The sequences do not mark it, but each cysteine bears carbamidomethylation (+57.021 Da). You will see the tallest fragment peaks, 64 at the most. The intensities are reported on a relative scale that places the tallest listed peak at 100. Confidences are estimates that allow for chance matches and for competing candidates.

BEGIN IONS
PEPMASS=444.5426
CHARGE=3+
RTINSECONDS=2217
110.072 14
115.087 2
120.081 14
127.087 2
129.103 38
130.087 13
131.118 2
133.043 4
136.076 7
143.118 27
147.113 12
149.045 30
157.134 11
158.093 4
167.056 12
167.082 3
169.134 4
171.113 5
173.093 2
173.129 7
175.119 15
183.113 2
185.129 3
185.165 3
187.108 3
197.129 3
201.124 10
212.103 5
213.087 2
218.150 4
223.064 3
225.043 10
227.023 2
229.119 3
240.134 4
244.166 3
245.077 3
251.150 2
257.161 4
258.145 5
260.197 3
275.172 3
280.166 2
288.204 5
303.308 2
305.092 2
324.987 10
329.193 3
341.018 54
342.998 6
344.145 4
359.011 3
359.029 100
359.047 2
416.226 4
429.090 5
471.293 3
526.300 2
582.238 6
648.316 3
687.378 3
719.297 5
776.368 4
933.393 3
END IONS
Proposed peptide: GIVEDVHCGSMK
Probability correct: 90%
Could also be: -
PTMs: only the fixed ones
Explained intensity: 24%
Cleavages seen: 5 of 11
Protein: SWI/SNF-related matrix-associated actin-dependent regulator of chromatin subfamily A member 2 (Smarca2, Q6DIC0)
Protein positions: 84-95
Species: Mus musculus
Observed mass: 1330.606 Da
Residues the ladder does not order: G1-I2, V3-E4, D5-V6, C8-M11
Peak annotations:
m/z 110.072: immonium H
m/z 129.103: y1-H2O
m/z 130.087: y1-NH3
m/z 133.043: immonium C(cam)
m/z 143.118: a2
m/z 147.113: y1
m/z 171.113: b2
m/z 582.238: y5
m/z 719.297: y6
m/z 933.393: y8

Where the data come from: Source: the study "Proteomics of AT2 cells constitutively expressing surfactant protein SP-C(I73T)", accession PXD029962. Sample from Mus musculus. Conditions of this sample: strain: C57BL/6J; material: isolated lung alveolar type 2 cells; genotype: wild type (WT/CreERT). Digestion protease: trypsin. Instrument: Q Exactive HF; fragmentation: HCD.